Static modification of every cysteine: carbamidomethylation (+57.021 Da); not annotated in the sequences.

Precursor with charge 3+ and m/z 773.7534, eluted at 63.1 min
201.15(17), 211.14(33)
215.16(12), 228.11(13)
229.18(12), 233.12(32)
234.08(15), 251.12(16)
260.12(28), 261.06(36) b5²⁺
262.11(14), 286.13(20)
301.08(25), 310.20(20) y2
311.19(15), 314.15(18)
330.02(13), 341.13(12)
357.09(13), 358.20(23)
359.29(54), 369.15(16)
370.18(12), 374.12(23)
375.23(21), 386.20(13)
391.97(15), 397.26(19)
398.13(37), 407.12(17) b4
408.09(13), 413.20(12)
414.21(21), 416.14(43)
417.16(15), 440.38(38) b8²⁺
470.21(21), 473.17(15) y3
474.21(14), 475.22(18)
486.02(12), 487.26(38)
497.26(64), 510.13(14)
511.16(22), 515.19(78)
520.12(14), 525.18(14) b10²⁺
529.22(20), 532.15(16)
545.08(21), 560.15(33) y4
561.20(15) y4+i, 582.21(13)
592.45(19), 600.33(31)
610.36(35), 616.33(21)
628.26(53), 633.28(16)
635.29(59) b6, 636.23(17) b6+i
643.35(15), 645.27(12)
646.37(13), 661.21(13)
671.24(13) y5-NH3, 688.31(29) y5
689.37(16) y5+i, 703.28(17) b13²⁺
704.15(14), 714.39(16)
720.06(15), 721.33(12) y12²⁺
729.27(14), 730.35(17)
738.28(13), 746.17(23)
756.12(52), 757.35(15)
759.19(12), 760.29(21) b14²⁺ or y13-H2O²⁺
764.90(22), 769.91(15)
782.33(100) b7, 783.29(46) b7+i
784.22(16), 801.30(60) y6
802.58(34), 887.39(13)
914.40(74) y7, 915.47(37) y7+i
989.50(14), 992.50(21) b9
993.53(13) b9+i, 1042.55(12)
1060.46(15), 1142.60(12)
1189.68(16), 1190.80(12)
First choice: HGLVLDFPIGENILLQSYYK
Certainty: almost certain
Chemical formula: C110H167N25O30 | Error: +3.1 ppm | Cleavages seen: 13 of 19 | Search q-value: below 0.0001 | Taxon: Bacillus subtilis | Observed mass: 2318.238 Da | Order not shown by the fragments: H1-V4, E11-I13, Y19-K20

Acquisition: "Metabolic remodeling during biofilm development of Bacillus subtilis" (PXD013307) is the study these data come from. Sampled organism(s): Bacillus subtilis subsp. subtilis NCIB 3610 = ATCC 6051 = DSM 10. Sample details: strain: NCIB 3610; material: pellicle biofilm cells; time: 28 h. Proteins were subjected to digestion with trypsin. Note that fragmentation was by HCD. Low-resolution MS/MS; allow 0.5 m/z on fragment masses.